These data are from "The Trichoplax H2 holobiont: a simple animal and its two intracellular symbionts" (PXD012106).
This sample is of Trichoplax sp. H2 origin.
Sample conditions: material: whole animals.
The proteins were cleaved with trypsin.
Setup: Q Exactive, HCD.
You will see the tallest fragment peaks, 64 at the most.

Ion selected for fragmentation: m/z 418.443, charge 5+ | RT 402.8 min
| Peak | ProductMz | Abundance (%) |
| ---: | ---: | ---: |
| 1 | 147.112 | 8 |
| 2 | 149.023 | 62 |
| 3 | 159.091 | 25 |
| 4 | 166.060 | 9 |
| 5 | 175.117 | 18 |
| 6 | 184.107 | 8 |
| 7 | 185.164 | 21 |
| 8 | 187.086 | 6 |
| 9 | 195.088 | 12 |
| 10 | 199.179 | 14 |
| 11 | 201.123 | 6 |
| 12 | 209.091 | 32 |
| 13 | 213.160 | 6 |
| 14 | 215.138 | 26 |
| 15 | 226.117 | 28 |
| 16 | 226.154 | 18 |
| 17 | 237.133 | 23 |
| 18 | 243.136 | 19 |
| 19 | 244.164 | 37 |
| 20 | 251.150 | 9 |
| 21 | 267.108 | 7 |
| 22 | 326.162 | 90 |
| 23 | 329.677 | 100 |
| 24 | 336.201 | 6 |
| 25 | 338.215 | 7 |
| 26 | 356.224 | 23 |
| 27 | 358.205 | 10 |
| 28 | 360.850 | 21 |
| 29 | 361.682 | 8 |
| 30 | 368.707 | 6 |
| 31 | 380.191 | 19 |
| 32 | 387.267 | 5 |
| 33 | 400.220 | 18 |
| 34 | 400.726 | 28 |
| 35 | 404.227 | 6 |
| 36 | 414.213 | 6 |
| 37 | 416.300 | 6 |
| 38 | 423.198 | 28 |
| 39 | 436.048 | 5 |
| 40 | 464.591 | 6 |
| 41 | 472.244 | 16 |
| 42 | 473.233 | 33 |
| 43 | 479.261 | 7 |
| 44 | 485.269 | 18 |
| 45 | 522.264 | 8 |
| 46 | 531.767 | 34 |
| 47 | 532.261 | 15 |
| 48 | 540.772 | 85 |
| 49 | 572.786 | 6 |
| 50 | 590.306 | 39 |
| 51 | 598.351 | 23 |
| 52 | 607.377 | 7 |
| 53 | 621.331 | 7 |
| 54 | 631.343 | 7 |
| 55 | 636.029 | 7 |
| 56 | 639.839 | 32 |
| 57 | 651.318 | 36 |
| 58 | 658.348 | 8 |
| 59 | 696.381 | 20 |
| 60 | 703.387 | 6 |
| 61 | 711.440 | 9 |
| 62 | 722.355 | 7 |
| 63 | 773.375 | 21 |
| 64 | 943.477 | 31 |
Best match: VNKIEIIVVHGIDGKDNPK [0.99]
Modifications: none
Molecular formula: C93H158N26O28
Theoretical neutral mass: 2087.1739 Da
Share of listed intensity explained: 53%
Bond coverage: 11 of 18
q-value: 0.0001
Protein match: Uncharacterized protein (TRIADDRAFT_19184, B3RIY1)
Residues: 213-231
Ion assignments:
* 147.112 = y1
* 185.164 = IV-CO internal
* 195.088 = HG internal
* 213.160 = IV internal
* 226.154 = y2-H2O
* 237.133 = VH internal
* 244.164 = y2
* 329.677 = y6^2
* 336.201 = VVH internal
* 356.224 = NKI internal
* 358.205 = y3
* 360.850 = y10^3
* 423.198 = HGID internal
* 464.591 = y13^3
* 472.244 = y9^2
* 473.233 = y4
* 485.269 = NKIE internal
* 531.767 = y10-H2O^2
* 532.261 = y10-NH3^2
* 540.772 = y10^2
* 590.306 = y11^2
* 639.839 = y12^2
* 658.348 = y6
* 696.381 = y13^2
* 773.375 = y7
* 943.477 = y9